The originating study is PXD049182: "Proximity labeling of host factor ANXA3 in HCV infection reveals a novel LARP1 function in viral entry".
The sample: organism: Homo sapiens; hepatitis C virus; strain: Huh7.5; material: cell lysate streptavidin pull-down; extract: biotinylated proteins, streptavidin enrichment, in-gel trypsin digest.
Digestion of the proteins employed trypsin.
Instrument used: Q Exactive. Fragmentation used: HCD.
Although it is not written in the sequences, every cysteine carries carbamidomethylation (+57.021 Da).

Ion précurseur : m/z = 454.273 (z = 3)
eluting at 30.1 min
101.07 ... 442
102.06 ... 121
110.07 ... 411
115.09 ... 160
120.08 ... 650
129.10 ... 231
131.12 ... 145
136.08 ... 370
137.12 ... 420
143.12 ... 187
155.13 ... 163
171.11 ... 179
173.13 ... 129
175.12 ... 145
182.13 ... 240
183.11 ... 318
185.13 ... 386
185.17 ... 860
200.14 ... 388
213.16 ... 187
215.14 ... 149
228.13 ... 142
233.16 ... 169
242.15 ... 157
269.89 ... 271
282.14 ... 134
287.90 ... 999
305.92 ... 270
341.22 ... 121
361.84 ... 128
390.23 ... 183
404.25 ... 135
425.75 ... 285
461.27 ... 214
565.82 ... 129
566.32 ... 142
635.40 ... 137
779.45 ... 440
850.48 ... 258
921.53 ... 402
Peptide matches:
* VIQVAAGSSNLK[Label:13C(6)15N(2)]R[Label:13C(6)15N(4)] [99%]
PTMs: a heavy SILAC label on K12 and a heavy SILAC label on R13 | Monoisotopic mass: 1359.7953 Da | Matched intensity: 40% | Source protein: Aldehyde dehydrogenase, mitochondrial (ALDH2, P05091)
Ion assignments:
185.13,y1
635.40,y5
779.45,y7
390.23,y7(2+)
850.48,y8
425.75,y8(2+)
921.53,y9
461.27,y9(2+)
213.16,b2
341.22,b3
565.82,y11-H2O(2+)
566.32,y11-NH3(2+)
185.17,a2
242.15,internal-VAA
101.07,imm Q